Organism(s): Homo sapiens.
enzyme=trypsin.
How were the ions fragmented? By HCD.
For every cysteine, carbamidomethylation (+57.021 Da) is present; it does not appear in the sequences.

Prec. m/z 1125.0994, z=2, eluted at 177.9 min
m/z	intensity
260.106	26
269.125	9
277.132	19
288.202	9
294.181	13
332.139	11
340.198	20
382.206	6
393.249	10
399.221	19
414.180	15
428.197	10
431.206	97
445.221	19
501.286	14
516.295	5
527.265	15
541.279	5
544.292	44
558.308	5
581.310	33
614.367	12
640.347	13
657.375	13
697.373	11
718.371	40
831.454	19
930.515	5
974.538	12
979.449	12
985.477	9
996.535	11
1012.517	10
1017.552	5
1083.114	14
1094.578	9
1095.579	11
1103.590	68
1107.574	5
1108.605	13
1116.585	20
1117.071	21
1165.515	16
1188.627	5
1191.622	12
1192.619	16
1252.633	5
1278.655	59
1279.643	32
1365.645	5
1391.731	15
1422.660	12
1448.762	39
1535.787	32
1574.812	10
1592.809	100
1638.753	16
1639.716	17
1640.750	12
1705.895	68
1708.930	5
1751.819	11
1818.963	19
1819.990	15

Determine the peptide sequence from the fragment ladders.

Precursor neutral mass is 2248.184 Da (m/z 1125.0994, charge state 2+).

Beginning at water plus a proton (19.018), read the y ions from the C-terminus:
y2 294.181: +275.163 = perhaps F + K (order unknown)
y3 393.249: +99.068 = V
y5 581.310: +188.061 = perhaps G + M, or S + T (order unknown)
y6 718.371: +137.061 = H
y7 831.454: +113.083 = L/I
y8 930.515: +99.061 = V
y9 1017.552: +87.037 = S
y11 1191.622: +174.070 = possibly S + S
y12 1278.655: +87.033 = S
y13 1391.731: +113.076 = L/I
y14 1448.762: +57.031 = G
y15 1535.787: +87.025 = S
y16 1592.809: +57.022 = G
y17 1705.895: +113.086 = L/I
y18 1818.963: +113.068 = L/I
From the final y ion to the full peptide (MH+): 430.23 = residues not identified by this step

Starting from a proton (1.007), the b series reads from the N-terminus:
b? 431.206: +430.199 = residues not identified by this step
b? 544.292: +113.086 = L/I
b? 657.375: +113.083 = L/I

These singly charged ions give only part of the sequence: <430.199>LLGSGLS<174.070>SVLH<188.061>V<275.163>. Leu and Ile weigh the same, so both are written L.

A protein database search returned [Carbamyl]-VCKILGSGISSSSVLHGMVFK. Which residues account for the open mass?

The gap of 430.199 is [Carbamyl]-VC[Carbamidomethyl]K, calculated 430.200.
The gap of 174.070 is SS, calculated 174.064.
The gap of 188.061 is GM, calculated 188.062.
The gap of 275.163 is FK, calculated 275.163.
The whole peptide comes to 2248.171 Da, against 2248.184 measured.

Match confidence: 98%
Fragment matches:
294.181 y2
393.249 y3
581.310 y5
718.371 y6
831.454 y7
930.515 y8
1017.552 y9
1191.622 y11
1278.655 y12
1391.731 y13
1448.762 y14
1535.787 y15
1592.809 y16
1705.895 y17
1818.963 y18
431.206 b3
544.292 b4
657.375 b5
1574.812 y16-H2O
414.180 b3-NH3
527.265 b4-NH3
640.347 b5-NH3
697.373 b6-NH3
516.295 a4
1116.585 precursor-NH3++
1192.619 y11 isotope